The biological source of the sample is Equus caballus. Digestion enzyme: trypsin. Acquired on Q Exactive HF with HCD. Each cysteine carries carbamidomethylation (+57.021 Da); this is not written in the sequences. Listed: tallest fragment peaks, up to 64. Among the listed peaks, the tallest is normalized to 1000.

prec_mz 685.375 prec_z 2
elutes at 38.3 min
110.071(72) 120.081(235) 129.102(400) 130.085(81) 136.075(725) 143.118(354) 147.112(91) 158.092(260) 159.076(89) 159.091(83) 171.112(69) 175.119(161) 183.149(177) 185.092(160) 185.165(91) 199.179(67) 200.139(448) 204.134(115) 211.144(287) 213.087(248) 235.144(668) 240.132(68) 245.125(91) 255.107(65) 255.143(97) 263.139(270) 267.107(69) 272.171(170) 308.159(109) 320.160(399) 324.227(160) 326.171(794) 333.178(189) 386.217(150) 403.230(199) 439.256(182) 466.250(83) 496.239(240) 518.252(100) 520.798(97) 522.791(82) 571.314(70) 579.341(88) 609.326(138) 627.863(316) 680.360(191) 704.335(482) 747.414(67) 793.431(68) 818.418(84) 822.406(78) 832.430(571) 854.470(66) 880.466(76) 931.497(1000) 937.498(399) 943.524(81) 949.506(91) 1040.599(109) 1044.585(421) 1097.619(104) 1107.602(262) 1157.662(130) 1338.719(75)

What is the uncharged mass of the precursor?
Neutral mass = 2 × (m/z − 1.00728) = 1368.735 Da.

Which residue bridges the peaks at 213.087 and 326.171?
Difference 113.084, in line with leucine or isoleucine (L/I) (residue mass 113.084).

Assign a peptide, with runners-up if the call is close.
DPLIVKWDRDL 99%

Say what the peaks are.
159.091 -> imm. W; 185.092 -> a2; 213.087 -> b2; 308.159 -> b3-H2O; 324.227 -> internal-PLI; 326.171 -> b3; 403.230 -> y3; 439.256 -> b4; 466.250 -> y7 2+; 518.252 -> y4; 522.791 -> y8 2+; 579.341 -> y9 2+; 627.863 -> y10 2+; 704.335 -> y5; 832.430 -> y6; 931.497 -> y7; 949.506 -> b8-H2O; 1044.585 -> y8; 1157.662 -> y9

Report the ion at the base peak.
It is y7 at m/z 931.497: the last 7 residues (VKWDRDL), charge 1+.

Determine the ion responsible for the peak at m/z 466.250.
m/z 466.250 is labelled y7 2+, which refers to the last 7 residues (VKWDRDL), charge 2+.

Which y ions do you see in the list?
y3, y4, y5, y6, y7, y8, y9 and y10.

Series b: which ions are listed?
b2, b3 and b4.